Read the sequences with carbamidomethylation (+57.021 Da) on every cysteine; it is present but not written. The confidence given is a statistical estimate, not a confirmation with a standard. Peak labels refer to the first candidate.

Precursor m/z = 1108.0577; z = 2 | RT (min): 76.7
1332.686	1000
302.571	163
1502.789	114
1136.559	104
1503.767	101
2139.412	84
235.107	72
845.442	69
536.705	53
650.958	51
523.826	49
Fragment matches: {"235.107": "b2", "845.442": "y8", "1136.559": "y10", "1332.686": "y12", "1502.789": "y14"}
Best candidate: AYLDSYGIPVYQGSGINELR
Assignment confidence: 0.90
Other candidates: n/a
Elemental formula: C100H151N25O32; Monoisotopic mass: 2214.0957 Da; Protein: Stress response protein ish1 (ASPBRDRAFT_125142, A0A1L9UJN0); Protein's organism: Aspergillus brasiliensis

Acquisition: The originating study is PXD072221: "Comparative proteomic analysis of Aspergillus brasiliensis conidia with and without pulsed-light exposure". Organism(s): Aspergillus brasiliensis CBS 101740. Proteins were digested with trypsin. Recorded on Q Exactive HF.